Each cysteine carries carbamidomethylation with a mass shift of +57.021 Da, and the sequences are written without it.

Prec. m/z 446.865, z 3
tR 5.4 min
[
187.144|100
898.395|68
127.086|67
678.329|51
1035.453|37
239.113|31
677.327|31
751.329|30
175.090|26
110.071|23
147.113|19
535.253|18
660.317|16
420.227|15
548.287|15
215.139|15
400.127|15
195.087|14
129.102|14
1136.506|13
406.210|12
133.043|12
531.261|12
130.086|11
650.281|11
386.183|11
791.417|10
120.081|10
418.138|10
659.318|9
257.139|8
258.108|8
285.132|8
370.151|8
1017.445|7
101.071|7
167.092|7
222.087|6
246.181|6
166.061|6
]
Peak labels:
147.113: y1
246.181: y2
406.210: y3
535.253: y4
650.281: y5
751.329: y6
898.395: y7
1035.453: y8
1136.506: y9
129.102: y1-H2O
130.086: y1-NH3
1017.445: y8-H2O
175.090: a2
370.151: internal MTH
386.183: internal THF
110.071: imm. H
120.081: imm. F
133.043: imm. C(cam)
Ranked matches:
* AMTHFTDECVK	99%
Modified residues: only the fixed ones; Elemental formula: C56H87N15O19S2; Intensity explained: 42%; Backbone bonds with an ion: 9 of 10; Precursor neutral mass: 1337.573 Da; Order not fixed by the main ion series: A1-M2

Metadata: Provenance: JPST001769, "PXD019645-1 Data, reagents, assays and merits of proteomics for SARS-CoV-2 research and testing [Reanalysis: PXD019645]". The digesting enzyme was trypsin. Acquired on Orbitrap Fusion Lumos.